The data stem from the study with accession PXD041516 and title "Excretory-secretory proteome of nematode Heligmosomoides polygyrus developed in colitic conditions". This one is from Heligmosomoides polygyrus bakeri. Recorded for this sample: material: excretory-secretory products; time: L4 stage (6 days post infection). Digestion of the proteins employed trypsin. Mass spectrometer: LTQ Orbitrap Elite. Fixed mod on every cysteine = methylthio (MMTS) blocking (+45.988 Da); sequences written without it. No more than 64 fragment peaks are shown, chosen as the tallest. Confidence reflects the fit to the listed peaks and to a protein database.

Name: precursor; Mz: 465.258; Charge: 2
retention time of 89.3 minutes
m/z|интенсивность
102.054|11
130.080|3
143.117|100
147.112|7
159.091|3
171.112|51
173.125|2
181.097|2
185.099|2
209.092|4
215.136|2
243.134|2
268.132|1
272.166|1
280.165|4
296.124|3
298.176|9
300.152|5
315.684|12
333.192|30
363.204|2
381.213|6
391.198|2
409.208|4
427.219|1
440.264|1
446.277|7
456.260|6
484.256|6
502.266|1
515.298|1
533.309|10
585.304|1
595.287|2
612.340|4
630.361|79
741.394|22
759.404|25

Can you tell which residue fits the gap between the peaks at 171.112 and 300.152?
A gap of 129.040 fits glutamate (E), residue mass 129.043.

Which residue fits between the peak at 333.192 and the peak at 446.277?
Peak-to-peak difference 113.085; matches leucine or isoleucine (L/I), residue mass 113.084.

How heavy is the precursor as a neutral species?
The m/z less the proton mass (1.00728), all multiplied by 2, is 928.501 Da.

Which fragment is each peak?
y1 147.11
y2 333.19
y3 446.28
y4 533.31
y5 630.36
y5++ 315.68
y6 759.40
b2 171.11
b3 300.15
y4-H2O 515.30
y6-H2O 741.39
a2 143.12
int(LE) 243.13
int(PSL-H2O) 280.17
int(PSL) 298.18
int(LEPS) 427.22
int(PSLW) 484.26
immonium E 102.05
immonium W 159.09

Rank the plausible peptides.
GLEPSLWK
P(correct): 99%
Lower-ranked matches: none

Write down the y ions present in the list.
y1, y2, y3, y4, y5 and y6.

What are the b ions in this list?
b2 and b3.